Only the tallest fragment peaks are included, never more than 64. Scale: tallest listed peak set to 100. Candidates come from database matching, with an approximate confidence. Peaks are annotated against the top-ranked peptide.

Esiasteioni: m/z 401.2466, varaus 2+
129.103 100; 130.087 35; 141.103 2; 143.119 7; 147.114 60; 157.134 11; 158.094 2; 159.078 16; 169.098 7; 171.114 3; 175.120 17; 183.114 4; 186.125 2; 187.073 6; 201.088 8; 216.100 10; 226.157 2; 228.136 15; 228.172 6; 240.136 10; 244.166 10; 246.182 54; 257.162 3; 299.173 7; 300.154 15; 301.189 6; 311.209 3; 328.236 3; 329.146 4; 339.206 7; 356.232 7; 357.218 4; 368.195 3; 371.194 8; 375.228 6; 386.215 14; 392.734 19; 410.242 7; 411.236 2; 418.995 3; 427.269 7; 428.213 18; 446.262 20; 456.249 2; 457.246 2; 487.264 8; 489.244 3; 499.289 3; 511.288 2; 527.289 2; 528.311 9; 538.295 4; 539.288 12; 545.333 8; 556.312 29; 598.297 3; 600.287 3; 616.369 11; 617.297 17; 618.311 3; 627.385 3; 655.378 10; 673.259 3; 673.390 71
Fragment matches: 129.103 y1-18 | 130.087 y1-17 | 143.119 internal AV-28 | 147.114 y1 | 169.098 b2-17 | 171.114 internal AV | 186.125 b2 | 201.088 internal AE | 228.136 internal GAV | 228.172 y2-18 | 240.136 b3-17 | 246.182 y2 | 257.162 b3 | 299.173 internal GAVA | 328.236 a4 | 339.206 b4-17 | 356.232 b4 | 357.218 y3-18 | 371.194 internal AVAE | 375.228 y3 | 392.734 p-17^2 | 410.242 b5-17 | 427.269 b5 | 446.262 y4 | 528.311 y5-17 | 538.295 b6-18 | 539.288 b6-17 | 545.333 y5 | 556.312 b6 | 616.369 y6 | 627.385 a7 | 655.378 b7 | 673.390 y7
Assignment: KGAVAEVK (prob. 99%)
Chemical formula: C35H64N10O11
Precursor mass error: +3.8 ppm
Matched intensity: 74%
Order not fixed by the main ion series: none

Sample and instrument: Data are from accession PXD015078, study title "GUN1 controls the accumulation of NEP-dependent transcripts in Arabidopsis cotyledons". The biological source of the sample is Arabidopsis thaliana. Sample details: strain: Col-0; genotype: wild type; material: seedlings (cotyledons); treatment: lincomycin; time: 6 days after sowing; extract: soluble protein fraction. Digested with trypsin. Note that the instrument was Q Exactive.